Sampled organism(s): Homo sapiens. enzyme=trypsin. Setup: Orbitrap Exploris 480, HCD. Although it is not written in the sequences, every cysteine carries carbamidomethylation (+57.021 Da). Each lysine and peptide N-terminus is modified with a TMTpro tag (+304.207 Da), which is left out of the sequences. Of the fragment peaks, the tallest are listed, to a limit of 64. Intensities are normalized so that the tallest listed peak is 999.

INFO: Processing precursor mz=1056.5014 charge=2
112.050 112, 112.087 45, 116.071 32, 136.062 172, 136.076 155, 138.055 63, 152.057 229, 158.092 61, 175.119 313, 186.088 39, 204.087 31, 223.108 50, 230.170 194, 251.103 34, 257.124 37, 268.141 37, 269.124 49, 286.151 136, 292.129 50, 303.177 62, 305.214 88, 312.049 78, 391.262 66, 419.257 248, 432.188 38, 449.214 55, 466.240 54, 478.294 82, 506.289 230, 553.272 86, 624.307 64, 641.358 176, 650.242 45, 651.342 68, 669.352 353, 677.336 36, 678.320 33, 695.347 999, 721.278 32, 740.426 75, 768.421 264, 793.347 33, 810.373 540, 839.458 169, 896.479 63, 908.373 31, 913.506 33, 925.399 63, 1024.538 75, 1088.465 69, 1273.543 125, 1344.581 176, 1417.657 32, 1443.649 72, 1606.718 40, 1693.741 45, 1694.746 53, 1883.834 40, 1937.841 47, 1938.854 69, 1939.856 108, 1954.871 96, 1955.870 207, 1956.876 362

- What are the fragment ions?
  {"112.087": "Imm-R-NH3", "136.076": "Imm-Y", "158.092": "y1-NH3", "175.119": "y1", "186.088": "internal GQ", "223.108": "internal SY-CO", "251.103": "internal SY", "257.124": "internal AGQ", "286.151": "y2-NH3", "292.129": "internal QY", "303.177": "y2", "305.214": "whole tag", "391.262": "a1", "419.257": "b1", "449.214": "y3-NH3", "466.240": "y3", "478.294": "a2", "506.289": "b2", "553.272": "y4", "624.307": "y5", "641.358": "a3", "651.342": "b3-H2O", "669.352": "b3", "677.336": "y6-H2O", "678.320": "y6-NH3", "695.347": "y6", "740.426": "a4", "768.421": "b4", "793.347": "y7-NH3", "810.373": "y7", "839.458": "b5", "896.479": "b6", "908.373": "y8-NH3", "925.399": "y8", "1024.538": "b7", "1088.465": "y9", "1273.543": "y11", "1344.581": "y12", "1417.657": "b10", "1443.649": "y13", "1606.718": "y14", "1693.741": "y15", "1694.746": "y15 isotope"}

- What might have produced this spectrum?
  NSYVAGQYDDAASYQR (secure, 99%)

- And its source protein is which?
  Glucose-6-phosphate 1-dehydrogenase (G6PD, P11413), residues 105 to 120.

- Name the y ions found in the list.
  y1, y2, y3, y4, y5, y6, y7, y8, y9, y11, y12, y13, y14 and y15.